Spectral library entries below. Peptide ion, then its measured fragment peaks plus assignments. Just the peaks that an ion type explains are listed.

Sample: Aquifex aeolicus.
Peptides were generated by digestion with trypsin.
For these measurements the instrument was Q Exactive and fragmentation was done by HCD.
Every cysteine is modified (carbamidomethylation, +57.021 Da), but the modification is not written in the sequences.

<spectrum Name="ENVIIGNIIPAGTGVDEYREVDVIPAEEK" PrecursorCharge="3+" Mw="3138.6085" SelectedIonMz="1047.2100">
<Mz>226.082 228.134 244.093 276.156 285.155 298.140 315.168 325.151 327.203 343.161 398.240 411.224 427.182 428.250 438.234 456.245 551.320 569.331 573.288 686.373 723.369 740.394 785.443 835.465 836.458 853.478 1003.495 1078.529 1087.533 1135.575 1144.077 1200.621 1257.641 1277.630 1286.155 1342.699 1399.228 1447.752 1576.788 2174.072</Mz>
<rel>8 5 34 4 20 6 4 20 4 73 16 4 5 6 10 37 4 10 84 8 9 6 7 7 8 14 5 5 100 6 38 7 7 5 40 21 7 5 7 21</rel>
<label>"b2-H2O" "internal NI" "b2" "y2" "internal IGN" "internal PAE" "a3" "b3-H2O" "internal NVI" "b3" "internal IIGN" "internal IPAE" "internal PAEE" "a4" "b4-H2O" "b4" "b5-H2O" "b5" "y5" "y6" "b7-NH3" "b7" "y7" "b8-H2O" "b8-NH3" "b8" "y18²⁺" "y20-H2O²⁺" "y20²⁺" "y21-NH3²⁺" "y21²⁺" "y22²⁺" "y23²⁺" "y24-NH3²⁺" "y24²⁺" "y25²⁺" "y26²⁺" "y12" "y13" "y20"</label>
</spectrum>
Estimated probability: 99%

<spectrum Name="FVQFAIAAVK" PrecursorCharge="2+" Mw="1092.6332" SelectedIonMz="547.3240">
<Mz>157.133 185.128 219.149 228.134 246.181 247.144 317.218 327.203 332.195 347.171 375.202 388.255 403.233 460.256 501.340 572.376 719.445 830.479 847.503 946.570</Mz>
<rel>5 7 100 19 8 23 18 6 5 7 12 28 9 8 15 27 42 28 47 5</rel>
<label>"internal AI-CO" "internal AI" "a2" "internal VQ" "y2" "b2" "y3" "internal AIAA" "internal FAI" "internal QFA" "b3" "y4" "internal FAIA" "internal QFAI" "y5" "y6" "y7" "y8-NH3" "y8" "y9"</label>
</spectrum>
Estimated probability: 99%